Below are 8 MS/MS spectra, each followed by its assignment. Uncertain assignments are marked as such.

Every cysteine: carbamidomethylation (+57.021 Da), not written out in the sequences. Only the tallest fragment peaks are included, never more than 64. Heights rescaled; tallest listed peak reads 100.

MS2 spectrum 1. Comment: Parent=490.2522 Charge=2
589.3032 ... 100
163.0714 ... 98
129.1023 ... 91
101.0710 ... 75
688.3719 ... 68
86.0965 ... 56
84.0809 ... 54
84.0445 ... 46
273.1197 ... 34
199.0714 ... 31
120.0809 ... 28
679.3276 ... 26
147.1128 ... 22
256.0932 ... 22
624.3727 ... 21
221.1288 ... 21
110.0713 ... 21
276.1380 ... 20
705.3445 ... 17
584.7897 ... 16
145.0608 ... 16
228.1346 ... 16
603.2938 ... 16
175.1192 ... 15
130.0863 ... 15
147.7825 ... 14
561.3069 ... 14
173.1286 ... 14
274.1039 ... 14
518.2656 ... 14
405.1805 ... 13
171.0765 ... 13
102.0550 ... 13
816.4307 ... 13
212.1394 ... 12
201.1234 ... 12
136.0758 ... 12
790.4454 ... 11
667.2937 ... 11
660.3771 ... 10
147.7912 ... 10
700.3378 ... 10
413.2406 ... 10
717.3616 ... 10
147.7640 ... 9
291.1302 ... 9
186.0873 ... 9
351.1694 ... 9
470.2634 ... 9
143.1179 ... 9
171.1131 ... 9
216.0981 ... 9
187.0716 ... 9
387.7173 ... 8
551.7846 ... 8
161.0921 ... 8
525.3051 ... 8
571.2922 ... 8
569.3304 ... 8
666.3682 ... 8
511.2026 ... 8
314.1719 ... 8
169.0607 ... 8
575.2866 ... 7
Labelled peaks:
mz,ion
163.07,y2
291.13,y3
276.14,b2
405.18,b3
518.27,b4
589.30,b5
688.37,b6
816.43,b7
145.06,y2-H2O
273.12,y3-H2O
274.10,y3-NH3
212.14,b2-CH4SO
525.31,b5-CH4SO
571.29,b5-H2O
624.37,b6-CH4SO
561.31,a5
660.38,a6
314.17,internal ELA
413.24,internal ELAV
84.04,immonium E-H2O
84.08,immonium K-NH3
86.10,immonium L/I
101.07,immonium Q
102.06,immonium E
Peptide call: M(ox)KELAVQSG picked at isotope +1
Match confidence: near certain
Order not shown by the fragments: M1-K2, S8-G9

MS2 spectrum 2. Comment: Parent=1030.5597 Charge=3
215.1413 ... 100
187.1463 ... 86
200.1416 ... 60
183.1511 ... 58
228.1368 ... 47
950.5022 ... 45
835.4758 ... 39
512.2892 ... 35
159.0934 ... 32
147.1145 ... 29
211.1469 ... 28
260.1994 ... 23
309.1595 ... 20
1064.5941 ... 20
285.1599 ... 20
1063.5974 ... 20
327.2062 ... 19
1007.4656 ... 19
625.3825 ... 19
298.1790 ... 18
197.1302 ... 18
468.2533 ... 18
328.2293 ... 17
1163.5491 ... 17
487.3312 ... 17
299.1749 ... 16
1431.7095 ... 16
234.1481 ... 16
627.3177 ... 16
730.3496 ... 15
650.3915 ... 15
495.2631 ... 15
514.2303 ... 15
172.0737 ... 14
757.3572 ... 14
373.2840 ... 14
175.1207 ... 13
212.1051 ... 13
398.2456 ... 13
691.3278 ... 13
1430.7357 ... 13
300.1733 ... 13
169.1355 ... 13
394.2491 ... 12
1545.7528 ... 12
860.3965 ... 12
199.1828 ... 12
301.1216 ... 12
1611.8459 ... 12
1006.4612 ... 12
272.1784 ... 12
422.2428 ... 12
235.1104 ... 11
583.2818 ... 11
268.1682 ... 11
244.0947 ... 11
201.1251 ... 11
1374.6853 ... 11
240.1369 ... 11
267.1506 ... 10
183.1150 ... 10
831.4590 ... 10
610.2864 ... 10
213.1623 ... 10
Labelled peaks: none made
Peptide call: no confident match

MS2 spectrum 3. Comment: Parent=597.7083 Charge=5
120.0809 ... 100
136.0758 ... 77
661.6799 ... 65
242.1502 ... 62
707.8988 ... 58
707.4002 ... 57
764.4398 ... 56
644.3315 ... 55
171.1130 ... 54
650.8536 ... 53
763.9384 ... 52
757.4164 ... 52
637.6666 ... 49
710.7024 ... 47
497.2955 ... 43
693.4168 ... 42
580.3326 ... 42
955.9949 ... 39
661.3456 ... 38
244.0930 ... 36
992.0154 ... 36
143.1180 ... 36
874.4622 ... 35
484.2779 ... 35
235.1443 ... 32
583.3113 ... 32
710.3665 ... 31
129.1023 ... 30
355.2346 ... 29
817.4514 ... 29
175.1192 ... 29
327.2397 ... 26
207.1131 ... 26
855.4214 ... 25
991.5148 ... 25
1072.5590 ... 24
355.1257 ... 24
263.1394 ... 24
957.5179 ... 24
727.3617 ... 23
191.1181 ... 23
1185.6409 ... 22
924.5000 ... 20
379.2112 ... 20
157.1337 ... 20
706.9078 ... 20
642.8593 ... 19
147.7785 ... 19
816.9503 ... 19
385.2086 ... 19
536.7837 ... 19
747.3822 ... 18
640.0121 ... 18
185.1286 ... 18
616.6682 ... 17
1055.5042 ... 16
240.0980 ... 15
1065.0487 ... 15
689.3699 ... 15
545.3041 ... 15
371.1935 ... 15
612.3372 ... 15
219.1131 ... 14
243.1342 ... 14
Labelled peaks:
mz,ion
175.12,y1
497.30,y4
644.33,y5
757.42,y6
379.21,y6^2+
1072.56,y9
536.78,y9^2+
1185.64,y10
642.86,y11^2+
706.91,y12^2+
816.95,y14^2+
874.46,y15^2+
583.31,y15^3+
955.99,y16^2+
637.67,y16^3+
991.51,y17^2+
661.35,y17^3+
1065.05,y18^2+
710.37,y18^3+
171.11,b2
242.15,b3
355.23,b4
484.28,b5
612.34,b6
727.36,b7
855.42,b8
580.33,y5-CH4SO
693.42,y6-CH4SO
143.12,a2
327.24,a4
157.13,internal AL-CO
185.13,internal AL
191.12,internal FA-CO
219.11,internal FA
243.13,internal LE
244.09,internal QD
371.19,internal LEQ
385.21,internal AALE
120.08,immonium F
136.08,immonium Y
661.68,y17^3+ isotope
707.40,y12^2+ isotope
707.90,y12^2+ 2nd isotope
710.70,y18^3+ isotope
817.45,y14^2+ isotope
992.02,y17^2+ isotope
Peptide call: VAALEQDQFAYDGYKVIDTVIM(ox)GHKR picked at isotope +1
Match confidence: near certain
Order not shown by the fragments: V1-A2, G13-Y14, D18-V20, G23-K25

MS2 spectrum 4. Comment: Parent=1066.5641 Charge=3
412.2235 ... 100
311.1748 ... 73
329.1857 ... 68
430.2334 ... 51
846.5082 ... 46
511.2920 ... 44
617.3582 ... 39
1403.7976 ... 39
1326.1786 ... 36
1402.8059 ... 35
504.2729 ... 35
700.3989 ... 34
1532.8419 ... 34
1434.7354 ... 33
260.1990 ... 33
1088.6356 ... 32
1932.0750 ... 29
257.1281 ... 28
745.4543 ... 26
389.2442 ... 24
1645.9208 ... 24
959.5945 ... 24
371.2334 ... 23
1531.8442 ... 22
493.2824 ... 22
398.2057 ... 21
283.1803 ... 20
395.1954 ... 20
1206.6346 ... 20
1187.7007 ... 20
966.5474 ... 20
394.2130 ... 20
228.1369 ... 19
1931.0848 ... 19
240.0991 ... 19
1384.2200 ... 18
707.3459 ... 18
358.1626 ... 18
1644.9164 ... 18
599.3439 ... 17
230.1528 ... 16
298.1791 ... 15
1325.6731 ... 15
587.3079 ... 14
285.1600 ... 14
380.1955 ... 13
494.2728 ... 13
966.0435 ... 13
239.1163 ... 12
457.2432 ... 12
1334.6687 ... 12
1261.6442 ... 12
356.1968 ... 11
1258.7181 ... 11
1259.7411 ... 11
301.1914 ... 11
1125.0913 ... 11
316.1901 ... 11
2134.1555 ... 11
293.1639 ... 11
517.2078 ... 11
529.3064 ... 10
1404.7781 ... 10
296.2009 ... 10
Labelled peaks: none made
Peptide call: not identified

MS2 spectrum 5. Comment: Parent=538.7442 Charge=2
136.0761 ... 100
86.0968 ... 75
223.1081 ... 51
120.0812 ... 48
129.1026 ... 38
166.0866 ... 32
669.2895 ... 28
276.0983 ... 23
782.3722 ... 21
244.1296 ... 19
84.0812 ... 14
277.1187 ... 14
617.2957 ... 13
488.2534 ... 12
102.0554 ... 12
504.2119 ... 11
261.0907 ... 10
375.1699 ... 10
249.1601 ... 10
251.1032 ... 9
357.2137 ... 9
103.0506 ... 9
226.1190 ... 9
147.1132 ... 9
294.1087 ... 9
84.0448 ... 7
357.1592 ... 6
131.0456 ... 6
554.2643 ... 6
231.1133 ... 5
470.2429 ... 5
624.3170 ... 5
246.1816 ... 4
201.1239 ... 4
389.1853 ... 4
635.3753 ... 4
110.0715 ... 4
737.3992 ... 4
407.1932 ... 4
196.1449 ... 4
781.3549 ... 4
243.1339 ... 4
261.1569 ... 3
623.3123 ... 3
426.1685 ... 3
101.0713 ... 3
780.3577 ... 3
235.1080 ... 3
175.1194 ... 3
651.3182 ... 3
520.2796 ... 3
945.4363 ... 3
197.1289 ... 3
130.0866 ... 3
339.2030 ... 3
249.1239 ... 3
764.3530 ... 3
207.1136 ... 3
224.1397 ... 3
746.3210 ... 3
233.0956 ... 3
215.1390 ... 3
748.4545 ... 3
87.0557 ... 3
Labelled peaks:
mz,ion
166.09,y1
426.17,y3
554.26,y4
669.29,y5
782.37,y6
945.44,y7
780.36,b6
277.12,y2-H2O
102.06,a1
233.10,internal ME-CO
244.13,internal DK
261.09,internal ME
357.21,internal IDK
375.17,internal DKM
389.19,internal KME
488.25,internal IDKM
504.21,internal DKME
520.28,internal YIDK
84.04,immonium E-H2O
84.08,immonium K-NH3
86.10,immonium L/I
120.08,immonium F
136.08,immonium Y
781.35,b6 isotope
Peptide call: (ac)-SYIDKMEF picked at isotope +2
Match confidence: very likely
Order not shown by the fragments: none

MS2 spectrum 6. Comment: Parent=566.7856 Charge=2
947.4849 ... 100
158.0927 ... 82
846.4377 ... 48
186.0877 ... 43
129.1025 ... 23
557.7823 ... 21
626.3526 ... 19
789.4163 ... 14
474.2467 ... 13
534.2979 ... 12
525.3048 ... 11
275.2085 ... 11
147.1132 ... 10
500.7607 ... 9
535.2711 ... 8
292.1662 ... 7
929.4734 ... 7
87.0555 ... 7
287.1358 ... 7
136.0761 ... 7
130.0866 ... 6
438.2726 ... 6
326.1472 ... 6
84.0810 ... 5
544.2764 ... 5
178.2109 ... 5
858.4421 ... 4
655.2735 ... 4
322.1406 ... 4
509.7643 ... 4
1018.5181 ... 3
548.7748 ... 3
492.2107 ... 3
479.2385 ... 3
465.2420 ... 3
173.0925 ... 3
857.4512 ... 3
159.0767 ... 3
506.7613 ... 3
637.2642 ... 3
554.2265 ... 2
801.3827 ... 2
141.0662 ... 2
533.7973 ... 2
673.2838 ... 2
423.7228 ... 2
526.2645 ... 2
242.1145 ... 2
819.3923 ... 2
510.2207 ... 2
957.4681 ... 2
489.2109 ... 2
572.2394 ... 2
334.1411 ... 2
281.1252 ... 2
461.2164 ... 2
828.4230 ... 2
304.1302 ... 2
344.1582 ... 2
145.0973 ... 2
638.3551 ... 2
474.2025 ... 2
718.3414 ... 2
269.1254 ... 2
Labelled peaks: none made
Peptide call: unidentified

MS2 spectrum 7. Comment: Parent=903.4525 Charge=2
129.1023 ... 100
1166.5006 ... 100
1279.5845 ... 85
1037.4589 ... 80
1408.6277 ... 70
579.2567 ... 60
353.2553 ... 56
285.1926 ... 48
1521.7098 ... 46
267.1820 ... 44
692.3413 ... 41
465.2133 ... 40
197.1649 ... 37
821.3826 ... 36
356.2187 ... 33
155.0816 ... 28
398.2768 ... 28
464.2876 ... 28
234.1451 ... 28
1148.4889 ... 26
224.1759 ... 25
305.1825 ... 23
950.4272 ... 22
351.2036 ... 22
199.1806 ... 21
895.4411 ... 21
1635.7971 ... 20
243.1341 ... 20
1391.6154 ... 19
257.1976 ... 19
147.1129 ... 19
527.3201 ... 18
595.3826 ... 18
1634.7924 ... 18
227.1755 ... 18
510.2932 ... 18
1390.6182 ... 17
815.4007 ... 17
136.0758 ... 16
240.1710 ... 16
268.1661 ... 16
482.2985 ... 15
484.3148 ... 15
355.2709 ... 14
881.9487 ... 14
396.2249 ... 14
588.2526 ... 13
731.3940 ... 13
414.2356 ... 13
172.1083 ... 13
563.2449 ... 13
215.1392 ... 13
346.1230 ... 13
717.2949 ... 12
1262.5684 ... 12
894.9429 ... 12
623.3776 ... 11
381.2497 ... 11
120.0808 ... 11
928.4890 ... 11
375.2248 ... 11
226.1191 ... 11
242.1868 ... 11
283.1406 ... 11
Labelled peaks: none made
Peptide call: not identified

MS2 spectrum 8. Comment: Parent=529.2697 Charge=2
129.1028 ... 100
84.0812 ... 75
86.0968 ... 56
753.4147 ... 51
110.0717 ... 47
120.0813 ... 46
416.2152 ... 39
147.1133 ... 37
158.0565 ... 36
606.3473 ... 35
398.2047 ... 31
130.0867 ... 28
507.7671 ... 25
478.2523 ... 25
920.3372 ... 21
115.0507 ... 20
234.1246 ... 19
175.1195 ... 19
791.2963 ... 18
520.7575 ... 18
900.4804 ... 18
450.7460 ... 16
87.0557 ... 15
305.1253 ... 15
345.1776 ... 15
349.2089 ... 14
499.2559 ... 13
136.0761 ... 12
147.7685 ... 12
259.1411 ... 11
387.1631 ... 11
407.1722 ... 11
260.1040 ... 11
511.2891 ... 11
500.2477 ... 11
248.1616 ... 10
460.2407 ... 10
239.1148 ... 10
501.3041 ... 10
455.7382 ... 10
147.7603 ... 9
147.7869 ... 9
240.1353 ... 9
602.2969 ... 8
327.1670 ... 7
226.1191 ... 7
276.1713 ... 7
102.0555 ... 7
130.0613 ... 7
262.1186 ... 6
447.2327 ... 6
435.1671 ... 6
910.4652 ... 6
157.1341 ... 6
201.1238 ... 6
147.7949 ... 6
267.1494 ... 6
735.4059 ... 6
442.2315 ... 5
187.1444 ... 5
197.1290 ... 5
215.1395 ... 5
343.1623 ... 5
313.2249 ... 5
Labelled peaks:
mz,ion
147.11,y1
248.16,y2
349.21,y3
478.25,y4
606.35,y5
753.41,y6
900.48,y7
450.75,y7^2+
129.10,y1-H2O
130.09,y1-NH3
460.24,y4-H2O
735.41,y6-H2O
442.23,y7-NH3^2+
84.08,immonium K-NH3
87.06,immonium N
102.06,immonium E
120.08,immonium F
Peptide call: (ac)-NFFKETTK picked at isotope +1
Match confidence: likely
Close rivals: (ac)-N(deam)FFKETTK (long shot)
Deamidation and a 13C precursor both add about 1 Da.

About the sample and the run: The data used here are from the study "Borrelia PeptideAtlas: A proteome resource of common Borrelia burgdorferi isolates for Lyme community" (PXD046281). The sample is from Borreliella burgdorferi.